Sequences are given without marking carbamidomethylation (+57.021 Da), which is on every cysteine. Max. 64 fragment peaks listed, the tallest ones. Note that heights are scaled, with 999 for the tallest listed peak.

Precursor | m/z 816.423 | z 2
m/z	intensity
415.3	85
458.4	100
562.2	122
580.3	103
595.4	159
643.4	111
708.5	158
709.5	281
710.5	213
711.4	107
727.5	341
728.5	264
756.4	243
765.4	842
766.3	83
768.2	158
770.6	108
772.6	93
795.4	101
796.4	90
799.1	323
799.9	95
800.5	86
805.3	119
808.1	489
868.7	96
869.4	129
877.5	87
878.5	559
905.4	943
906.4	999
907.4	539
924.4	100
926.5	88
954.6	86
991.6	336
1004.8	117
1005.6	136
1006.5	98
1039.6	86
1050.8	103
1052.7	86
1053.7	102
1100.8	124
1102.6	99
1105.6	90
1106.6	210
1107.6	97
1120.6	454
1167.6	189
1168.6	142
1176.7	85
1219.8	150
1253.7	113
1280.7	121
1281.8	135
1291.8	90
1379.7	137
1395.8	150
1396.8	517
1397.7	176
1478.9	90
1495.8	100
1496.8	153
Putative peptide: HVDIDVEDNELVVK[Label:13C(6)15N(2)]
Probability: 0.99
PTMs: a heavy SILAC label on K14
Source protein: ATP-dependent Clp protease ATP-binding subunit ClpL (clpL, Q99R88)
Location: 686-699
Observed mass: 1630.831 Da
Residues whose order the peaks leave open: H1-V2, V6-D8, E10-K14
Peak assignments:
m/z 905.4: b8-H2O
m/z 709.5: y6
m/z 1167.6: y10
m/z 595.4: y5
m/z 1395.8: y12
m/z 1168.6: y10 13C
m/z 562.2: b5-H2O
m/z 1280.7: y11
m/z 580.3: b5
m/z 1052.7: y9

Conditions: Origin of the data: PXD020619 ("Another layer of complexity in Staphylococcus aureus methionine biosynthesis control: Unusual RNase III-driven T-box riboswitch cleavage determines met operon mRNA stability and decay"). Species: Staphylococcus aureus subsp. aureus str. Newman. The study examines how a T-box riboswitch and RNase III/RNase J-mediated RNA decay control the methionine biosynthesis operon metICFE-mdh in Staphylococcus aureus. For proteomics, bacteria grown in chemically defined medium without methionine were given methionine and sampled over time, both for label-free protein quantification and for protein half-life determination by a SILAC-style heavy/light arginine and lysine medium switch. The peptides result from digestion with trypsin. The fragmentation method was CID. Fragment masses are of low resolution, good to about 0.5 m/z.